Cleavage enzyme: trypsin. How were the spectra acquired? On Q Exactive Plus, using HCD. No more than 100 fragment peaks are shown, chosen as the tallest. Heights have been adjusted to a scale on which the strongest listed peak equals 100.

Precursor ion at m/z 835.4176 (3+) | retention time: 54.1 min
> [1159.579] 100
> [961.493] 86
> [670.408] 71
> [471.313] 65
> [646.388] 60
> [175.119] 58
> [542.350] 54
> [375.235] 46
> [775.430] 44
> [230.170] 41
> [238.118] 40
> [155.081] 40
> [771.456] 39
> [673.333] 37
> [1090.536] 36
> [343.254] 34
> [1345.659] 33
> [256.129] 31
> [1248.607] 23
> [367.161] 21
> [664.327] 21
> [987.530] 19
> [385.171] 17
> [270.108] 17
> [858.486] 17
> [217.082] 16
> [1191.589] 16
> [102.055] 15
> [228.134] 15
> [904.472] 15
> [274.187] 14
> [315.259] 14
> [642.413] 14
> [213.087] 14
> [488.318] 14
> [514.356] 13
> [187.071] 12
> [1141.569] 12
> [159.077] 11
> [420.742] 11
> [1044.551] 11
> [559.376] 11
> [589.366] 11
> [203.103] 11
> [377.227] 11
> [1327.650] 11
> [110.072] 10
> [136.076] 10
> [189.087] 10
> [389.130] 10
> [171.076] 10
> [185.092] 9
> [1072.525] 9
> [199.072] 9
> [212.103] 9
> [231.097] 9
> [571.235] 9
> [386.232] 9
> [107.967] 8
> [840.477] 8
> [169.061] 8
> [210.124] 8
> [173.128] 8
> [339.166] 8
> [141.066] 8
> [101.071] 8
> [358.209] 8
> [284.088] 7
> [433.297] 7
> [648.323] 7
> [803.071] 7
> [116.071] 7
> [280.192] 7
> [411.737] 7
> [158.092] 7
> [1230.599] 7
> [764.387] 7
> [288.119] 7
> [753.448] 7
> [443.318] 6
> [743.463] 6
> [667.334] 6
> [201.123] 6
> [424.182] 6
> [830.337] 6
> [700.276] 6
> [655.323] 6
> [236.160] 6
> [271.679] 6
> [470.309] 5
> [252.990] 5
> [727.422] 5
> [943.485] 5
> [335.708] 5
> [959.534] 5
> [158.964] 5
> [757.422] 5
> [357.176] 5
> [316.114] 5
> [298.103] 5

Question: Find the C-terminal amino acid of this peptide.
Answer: R, that is, arginine.

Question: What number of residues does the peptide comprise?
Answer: 22 amino acid residues.

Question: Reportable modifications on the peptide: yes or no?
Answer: Yes, the peptide is modified: a TMT 6/10/11-plex tag on the N-terminus.

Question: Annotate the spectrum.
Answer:
mz,ion
175.119,y1+
274.187,y2+
375.235,y3+
488.318,y4+
589.366,y5+
646.388,y6+
775.430,y7+
904.472,y8+
961.493,y9+
1090.536,y10+
1191.589,y11+
1248.607,y12+
1345.659,y13+
673.333,y13++
343.254,b1+
471.313,b2+
542.350,b3+
670.408,b4+
771.456,b5+
858.486,b6+
987.530,b7+
1044.551,b8+
1159.579,b9+
158.092,y1-NH3+
358.209,y3-NH3+
470.309,y4-H2O+
757.422,y7-H2O+
943.485,y9-H2O+
1072.525,y10-H2O+
1230.599,y12-H2O+
1327.650,y13-H2O+
664.327,y13-H2O++
753.448,b5-H2O+
840.477,b6-H2O+
1141.569,b9-H2O+
315.259,a1+
443.318,a2+
514.356,a3+
642.413,a4+
743.463,a5+
959.534,a7+
141.066,int. GT-H2O
155.081,int. PG
159.077,int. GT
169.061,int. EG-H2O
171.076,int. TS-H2O
173.128,int. TV-CO
185.092,int. DP-CO
187.071,int. EG
189.087,int. TS
199.072,int. SE-H2O
201.123,int. TV
203.103,int. TE-CO
213.087,int. DP
217.082,int. SE
231.097,int. TE
238.118,int. PGT-H2O
256.129,int. PGT
270.108,int. GDP
288.119,int. GTE
298.103,int. EGE-H2O
316.114,int. EGE
385.171,int. PGTE
389.130,int. SEGD
571.235,int. PGTEGE
101.071,imm Q
102.055,imm E
230.170,intact tag

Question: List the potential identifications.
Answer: [TMT6plex]-LQAQTSEGDPGTEGEEGTITVR (prob. 90%)

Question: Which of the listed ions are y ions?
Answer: y1, y2, y3, y4, y5, y6, y7, y8, y9, y10, y11, y12 and y13.

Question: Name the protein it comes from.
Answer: 7SK snRNA methylphosphate capping enzyme (Mepce, Q8K3A9), residues 474 to 495.